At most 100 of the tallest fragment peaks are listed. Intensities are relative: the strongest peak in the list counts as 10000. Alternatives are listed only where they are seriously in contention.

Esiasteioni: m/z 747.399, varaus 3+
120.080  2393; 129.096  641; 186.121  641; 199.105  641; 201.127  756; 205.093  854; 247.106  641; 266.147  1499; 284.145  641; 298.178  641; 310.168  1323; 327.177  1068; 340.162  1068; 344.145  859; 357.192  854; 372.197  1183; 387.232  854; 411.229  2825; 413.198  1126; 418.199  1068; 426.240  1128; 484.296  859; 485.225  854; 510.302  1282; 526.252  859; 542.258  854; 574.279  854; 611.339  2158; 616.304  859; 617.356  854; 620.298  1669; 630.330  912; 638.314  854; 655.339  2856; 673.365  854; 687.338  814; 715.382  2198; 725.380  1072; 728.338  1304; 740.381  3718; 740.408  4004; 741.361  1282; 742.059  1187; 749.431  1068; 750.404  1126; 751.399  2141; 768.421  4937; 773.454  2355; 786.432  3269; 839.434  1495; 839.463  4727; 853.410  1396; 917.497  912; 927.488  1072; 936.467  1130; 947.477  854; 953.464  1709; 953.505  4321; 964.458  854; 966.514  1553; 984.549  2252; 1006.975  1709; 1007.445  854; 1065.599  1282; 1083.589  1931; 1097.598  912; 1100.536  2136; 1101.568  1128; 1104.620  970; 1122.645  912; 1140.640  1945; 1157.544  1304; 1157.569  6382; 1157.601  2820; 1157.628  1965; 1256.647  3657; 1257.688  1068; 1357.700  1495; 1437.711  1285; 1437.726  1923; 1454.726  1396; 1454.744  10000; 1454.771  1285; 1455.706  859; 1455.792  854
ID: LGNSVTTIPTVGFNVETVTYK
P(correct): 99%
Other candidates: none close
Modified residues: none
Molecular formula: C101H162N24O33
Calculated mass: 2239.1736 Da
Matched intensity: 48%
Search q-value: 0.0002
Protein match: ADP-ribosylation factor 6 (D915_007918, A0A4E0R4C1)
Position in protein: 35-55
Protein's organism: Fasciola hepatica
Order not fixed by the main ion series: L1-I8, T19-K21
Peak labels: imm. F (120.080), internal PTV (298.178), y3 (411.229), y4 (510.302), y5 (611.339), internal PTVGFN (616.304), b7-H2O (655.339), y6 (740.381), b8-H2O (768.421), b8 (786.432), y7 (839.463), y8-NH3 (936.467), y8 (953.505), b10-H2O (966.514), b10 (984.549), b11-H2O (1065.599), b11 (1083.589), b12 (1140.640), y10 (1157.569), y11 (1256.647), y12 (1357.700), y13-NH3 (1437.726), y13 (1454.744)

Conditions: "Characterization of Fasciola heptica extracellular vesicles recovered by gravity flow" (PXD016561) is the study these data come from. Source organism: Fasciola hepatica. Sample details: material: extracellular vesicles from excretory-secretory products; time: adult stage, 5 h culture; extract: gravity flow dialysis isolation. Proteins were cut into peptides with trypsin.